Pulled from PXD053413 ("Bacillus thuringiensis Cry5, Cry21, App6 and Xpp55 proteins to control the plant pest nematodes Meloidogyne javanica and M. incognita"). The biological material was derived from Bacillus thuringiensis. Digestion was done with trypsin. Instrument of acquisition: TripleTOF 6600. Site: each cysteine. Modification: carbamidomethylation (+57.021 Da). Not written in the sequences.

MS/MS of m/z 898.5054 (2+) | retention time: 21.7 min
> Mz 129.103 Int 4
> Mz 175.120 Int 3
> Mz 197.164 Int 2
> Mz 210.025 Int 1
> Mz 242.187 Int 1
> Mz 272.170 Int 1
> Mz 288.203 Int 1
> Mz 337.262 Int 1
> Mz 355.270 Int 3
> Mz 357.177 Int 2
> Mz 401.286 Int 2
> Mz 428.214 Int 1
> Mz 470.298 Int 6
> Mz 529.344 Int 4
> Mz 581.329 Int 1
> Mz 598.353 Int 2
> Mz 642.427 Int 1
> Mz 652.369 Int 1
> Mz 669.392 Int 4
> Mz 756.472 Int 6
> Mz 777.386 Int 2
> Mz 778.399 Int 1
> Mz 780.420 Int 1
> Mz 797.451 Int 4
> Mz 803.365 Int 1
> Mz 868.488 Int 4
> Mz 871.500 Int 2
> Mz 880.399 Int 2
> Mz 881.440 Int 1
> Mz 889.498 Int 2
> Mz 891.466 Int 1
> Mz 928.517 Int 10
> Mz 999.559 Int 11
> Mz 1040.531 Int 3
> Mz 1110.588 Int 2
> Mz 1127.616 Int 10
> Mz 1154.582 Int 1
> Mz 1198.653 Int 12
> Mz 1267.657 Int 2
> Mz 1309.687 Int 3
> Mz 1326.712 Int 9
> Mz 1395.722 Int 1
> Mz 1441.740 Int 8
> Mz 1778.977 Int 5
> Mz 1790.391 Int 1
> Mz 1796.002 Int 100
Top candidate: KLLDQAQAGDNIGALLR
Match probability: 99%
PTMs: none | Formula: C77H134N24O25 | Theoretical neutral mass: 1794.9952 Da | Species: Bacillus thuringiensis | Residues the ladder does not order: K1-L2, G13-A14
Assigned peaks: 175.120 y1 | 242.187 b2 | 288.203 y2 | 337.262 b3-H2O | 355.270 b3 | 357.177 int(LDQ) | 401.286 y3 | 428.214 int(LDQA) | 470.298 b4 | 529.344 y5 | 581.329 b5-NH3 | 598.353 b5 | 642.427 y6 | 652.369 b6-NH3 | 669.392 b6 | 756.472 y7 | 780.420 b7-NH3 | 797.451 b7 | 868.488 b8 | 871.500 y8 | 889.498 precursor-H2O(2+) | 928.517 y9 | 999.559 y10 | 1040.531 b10 | 1110.588 y11-NH3 | 1127.616 y11 | 1154.582 b11 | 1198.653 y12 | 1267.657 b12 | 1309.687 y13-NH3 | 1326.712 y13 | 1395.722 b14 | 1441.740 y14 | 1796.002 precursor